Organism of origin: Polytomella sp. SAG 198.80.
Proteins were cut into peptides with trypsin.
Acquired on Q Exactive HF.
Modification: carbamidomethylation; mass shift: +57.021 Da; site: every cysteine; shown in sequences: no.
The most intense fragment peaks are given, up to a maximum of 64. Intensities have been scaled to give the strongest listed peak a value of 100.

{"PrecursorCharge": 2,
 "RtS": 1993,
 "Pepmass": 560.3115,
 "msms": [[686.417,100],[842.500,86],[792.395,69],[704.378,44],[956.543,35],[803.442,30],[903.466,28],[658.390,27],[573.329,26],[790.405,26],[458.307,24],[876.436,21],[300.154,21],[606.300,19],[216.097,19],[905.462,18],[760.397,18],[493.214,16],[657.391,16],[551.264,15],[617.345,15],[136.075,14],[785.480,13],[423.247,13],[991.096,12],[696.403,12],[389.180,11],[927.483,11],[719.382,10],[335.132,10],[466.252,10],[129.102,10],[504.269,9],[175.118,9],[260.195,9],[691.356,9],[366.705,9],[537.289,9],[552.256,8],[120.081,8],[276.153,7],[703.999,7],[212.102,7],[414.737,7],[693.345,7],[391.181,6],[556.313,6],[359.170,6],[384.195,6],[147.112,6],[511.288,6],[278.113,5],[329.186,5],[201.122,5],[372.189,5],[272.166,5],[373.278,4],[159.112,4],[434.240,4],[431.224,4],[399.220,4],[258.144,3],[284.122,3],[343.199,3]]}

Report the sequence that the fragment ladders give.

The precursor ion (m/z 560.3115, charge 2+) has a neutral mass of 1118.608 Da.

y series read C-terminus first; origin at water plus a proton (19.018):
y1 175.118: +156.100 = R
y? 458.307: +283.189 = a gap, not read here
y? 573.329: +115.022 = D
y? 686.417: +113.088 = L/I
y? 785.480: +99.063 = V
y? 842.500: +57.020 = G
y? 956.543: +114.043 = N
Final y -> MH+: 163.07 = Y

b ladder, starting at 1.007 for a proton, read from the N-terminus:
b2 278.113: +277.106 = a gap (could be N + Y, in either order)
b3 335.132: +57.019 = G

Reading, N- to C-terminus: YNGVLD{283.189}R (unresolved stretches are given as masses). Leu and Ile weigh the same, so both are written L.

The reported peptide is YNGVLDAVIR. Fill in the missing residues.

283.189 Da is AVI, whose residues add up to 283.190.
Whole peptide: calculated 1118.608 Da, measured 1118.608.

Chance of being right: 0.99
Fragment annotation: y6 = 686.417 | y8 = 842.500 | y9 = 956.543 | y5 = 573.329 | y4 = 458.307 | internal LDA = 300.154 | imm. Y = 136.075 | y7 = 785.480 | b9-H2O = 927.483 | b3 = 335.132 | y1 = 175.118 | y5-NH3 = 556.313 | b2 = 278.113 | internal VLDA = 399.220